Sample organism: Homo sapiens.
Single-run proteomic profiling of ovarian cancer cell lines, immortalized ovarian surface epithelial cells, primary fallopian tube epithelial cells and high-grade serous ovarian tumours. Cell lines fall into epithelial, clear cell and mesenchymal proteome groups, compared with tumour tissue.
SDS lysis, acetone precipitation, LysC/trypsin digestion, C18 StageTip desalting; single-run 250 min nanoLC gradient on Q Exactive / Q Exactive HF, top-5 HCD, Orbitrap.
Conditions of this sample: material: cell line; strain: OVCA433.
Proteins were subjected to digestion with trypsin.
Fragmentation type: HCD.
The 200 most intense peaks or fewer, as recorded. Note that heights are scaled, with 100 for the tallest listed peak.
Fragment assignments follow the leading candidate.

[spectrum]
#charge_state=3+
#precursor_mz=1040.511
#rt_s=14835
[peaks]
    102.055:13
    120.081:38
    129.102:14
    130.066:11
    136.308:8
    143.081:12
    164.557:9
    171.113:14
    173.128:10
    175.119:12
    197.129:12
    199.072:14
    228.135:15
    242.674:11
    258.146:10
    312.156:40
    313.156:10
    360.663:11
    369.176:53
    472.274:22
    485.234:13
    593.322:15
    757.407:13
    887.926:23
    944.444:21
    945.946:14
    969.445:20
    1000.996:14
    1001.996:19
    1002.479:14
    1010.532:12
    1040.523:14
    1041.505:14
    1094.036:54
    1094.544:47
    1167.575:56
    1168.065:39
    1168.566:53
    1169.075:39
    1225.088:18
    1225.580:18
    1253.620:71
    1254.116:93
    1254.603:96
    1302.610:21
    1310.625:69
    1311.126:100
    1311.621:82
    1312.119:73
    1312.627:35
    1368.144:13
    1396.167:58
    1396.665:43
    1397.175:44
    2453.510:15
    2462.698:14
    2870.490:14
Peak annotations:
  175.119 y1
  593.322 y4
  969.445 y7
  485.234 y7++
  944.444 y15++
  1000.996 y16++
  1094.036 y18++
  1167.575 y19++
  1225.088 y20++
  1253.620 y21++
  1310.625 y22++
  199.072 b2-H2O
  312.156 b3-H2O
  369.176 b4-H2O
  102.055 a1
  171.113 int(LG)
  228.135 int(LN)
  258.146 int(SLG)
  120.081 immonium F
  313.156 b3-H2O iso1
  1094.544 y18++ iso1
  1225.580 y20++ iso1
  1254.116 y21++ iso1
  1311.126 y22++ iso1
  1311.621 y22++ iso2
  1312.119 y22++ iso3
Peptide call: ESLGLNGDFSVLNTLLNFTDNFDDFRR, probability 90%
Modifications: none | Intensity explained: 58% | Backbone bonds with an ion: 10 of 26 | From protein: E3 ubiquitin-protein ligase RNF213 (RNF213, Q63HN8) | Position in protein: 1364-1390 | Species: Homo sapiens